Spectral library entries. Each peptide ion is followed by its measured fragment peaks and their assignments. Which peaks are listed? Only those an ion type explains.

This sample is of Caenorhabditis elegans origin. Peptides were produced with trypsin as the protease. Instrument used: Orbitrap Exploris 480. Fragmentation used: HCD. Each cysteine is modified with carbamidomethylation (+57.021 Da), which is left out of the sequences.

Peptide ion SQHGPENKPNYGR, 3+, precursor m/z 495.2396
```text
155.081: 6.6 = int(GP)
195.087: 13.3 = int(HG)
216.097: 12.9 = b2
303.653: 23.7 = y5 2+
335.144: 12.8 = b3-H2O
353.154: 12.7 = b3
395.200: 7.5 = y3
410.175: 9.8 = b4
423.540: 43.7 = y11 3+
509.240: 12.8 = y4
537.768: 11.0 = y9 2+
557.770: 7.7 = y10-NH3 2+
566.277: 40.4 = y10 2+
606.296: 100.0 = y5
634.806: 27.5 = y11 2+
636.266: 5.9 = b6
734.388: 6.4 = y6
```
Posterior probability: 99%

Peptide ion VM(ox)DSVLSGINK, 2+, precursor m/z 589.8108
```text
129.102: 57.6 = y1-H2O
130.086: 11.6 = y1-NH3
147.112: 30.1 = y1
183.112: 14.8 = b2-CH4SO
244.129: 7.3 = y2-NH3
247.110: 29.9 = b2
261.155: 28.6 = y2
362.136: 15.5 = b3
431.158: 12.0 = b4-H2O
431.259: 23.3 = y4
449.170: 11.4 = b4
508.274: 10.0 = y10-CH4SO 2+
518.292: 31.8 = y5
540.271: 11.2 = y10 2+
557.804: 26.2 = prec-CH4SO 2+
631.374: 44.5 = y6
730.444: 21.3 = y7
817.471: 29.6 = y8
932.500: 100.0 = y9
1079.540: 17.9 = y10
```
Posterior probability: 99%

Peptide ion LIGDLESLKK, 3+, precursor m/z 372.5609
```text
129.102: 70.1 = y1-H2O
130.086: 14.9 = y1-NH3
147.112: 30.6 = y1
199.180: 100.0 = a2
227.174: 15.5 = b2
275.206: 19.5 = y2
286.138: 26.3 = int(IGD)
330.164: 4.8 = int(LES)
359.226: 26.4 = y6 2+
388.292: 7.2 = y3
399.225: 5.2 = b4
416.739: 16.6 = y7 2+
436.246: 7.7 = y8-H2O 2+
445.251: 60.8 = y8 2+
475.322: 46.2 = y4
501.788: 11.8 = y9 2+
586.352: 17.8 = y5-H2O
604.363: 61.8 = y5
717.446: 30.2 = y6
832.475: 9.5 = y7
889.497: 43.2 = y8
```
Posterior probability: 99%

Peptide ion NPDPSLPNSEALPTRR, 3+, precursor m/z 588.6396
```text
175.118: 11.4 = y1
184.105: 5.3 = a2
195.076: 12.5 = b2-NH3
212.102: 22.3 = b2
310.102: 10.8 = b3-NH3
357.224: 8.2 = y6 2+
512.294: 6.2 = y4-NH3
570.806: 44.3 = y10 2+
627.352: 6.7 = y11 2+
670.858: 12.5 = y12 2+
719.390: 77.7 = y13 2+
719.893: 100.0 = y13 2+ M+1
776.900: 7.1 = y14 2+
929.513: 6.8 = y8
```
Posterior probability: 99%

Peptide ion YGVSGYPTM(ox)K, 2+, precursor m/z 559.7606
```text
129.102: 15.9 = y1-H2O
136.075: 100.0 = imm Y
147.112: 8.8 = y1
159.112: 4.5 = int(VS-CO)
187.107: 8.7 = int(VS)
193.096: 12.6 = a2
221.091: 62.2 = b2
226.118: 5.2 = int(GVS-H2O)
244.128: 5.5 = int(GVS)
294.147: 10.0 = y2
308.125: 4.3 = int(SGY)
320.160: 10.9 = b3
395.193: 4.6 = y3
405.174: 5.9 = int(SGYP)
407.192: 5.2 = b4
428.250: 25.7 = y4-CH4SO
474.236: 10.6 = y4-H2O
492.246: 55.8 = y4
551.240: 9.5 = prec-NH3 2+
648.335: 10.0 = y6-CH4SO
655.306: 6.8 = y5
712.333: 23.6 = y6
735.361: 35.2 = y7-CH4SO
799.363: 65.7 = y7
834.427: 7.0 = y8-CH4SO
891.457: 14.1 = y9-CH4SO
898.425: 7.5 = y8
955.448: 20.3 = y9
```
Posterior probability: 99%